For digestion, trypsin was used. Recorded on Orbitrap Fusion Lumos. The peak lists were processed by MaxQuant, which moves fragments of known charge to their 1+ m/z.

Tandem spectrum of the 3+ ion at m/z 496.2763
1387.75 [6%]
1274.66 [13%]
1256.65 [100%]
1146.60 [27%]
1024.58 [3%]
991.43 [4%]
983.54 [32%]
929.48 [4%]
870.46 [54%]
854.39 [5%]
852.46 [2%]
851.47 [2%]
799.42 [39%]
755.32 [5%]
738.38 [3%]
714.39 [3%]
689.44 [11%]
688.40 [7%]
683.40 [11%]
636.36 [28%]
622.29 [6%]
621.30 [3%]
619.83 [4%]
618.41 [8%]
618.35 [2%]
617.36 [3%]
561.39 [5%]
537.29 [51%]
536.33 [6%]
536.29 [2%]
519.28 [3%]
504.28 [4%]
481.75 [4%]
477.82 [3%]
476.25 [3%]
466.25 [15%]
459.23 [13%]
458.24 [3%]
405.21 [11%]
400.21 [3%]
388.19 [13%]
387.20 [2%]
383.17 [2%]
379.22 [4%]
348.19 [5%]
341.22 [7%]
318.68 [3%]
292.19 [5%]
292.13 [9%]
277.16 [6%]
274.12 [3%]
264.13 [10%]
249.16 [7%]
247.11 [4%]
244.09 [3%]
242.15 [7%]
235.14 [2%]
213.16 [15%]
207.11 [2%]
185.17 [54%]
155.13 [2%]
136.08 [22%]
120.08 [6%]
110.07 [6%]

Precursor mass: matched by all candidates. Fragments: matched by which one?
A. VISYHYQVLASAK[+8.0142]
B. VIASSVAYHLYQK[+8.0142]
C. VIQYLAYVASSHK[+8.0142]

Answer: C (VIQYLAYVASSHK[+8.0142]). Ion matches (b and y): 6 for A, 4 for B and 20 for C.

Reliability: 0.99
Fragment ions:
155.13	y1
292.19	y2
379.22	y3
466.25	y4
537.29	y5
636.36	y6
318.68	y6 2+
799.42	y7
400.21	y7 2+
870.46	y8
983.54	y9
1146.60	y10
1274.66	y11
1387.75	y12
213.16	b2
341.22	b3
504.28	b4
617.36	b5
688.40	b6
851.47	b7
519.28	y5-H2O
1256.65	y11-H2O
185.17	a2
242.15	IQ internal
249.16	YL-CO internal
264.13	QY-CO internal
277.16	YL internal
292.13	QY internal
348.19	YLA internal
383.17	ASSH internal
405.21	IQY internal
476.25	QYLA internal
110.07	immonium H
136.08	immonium Y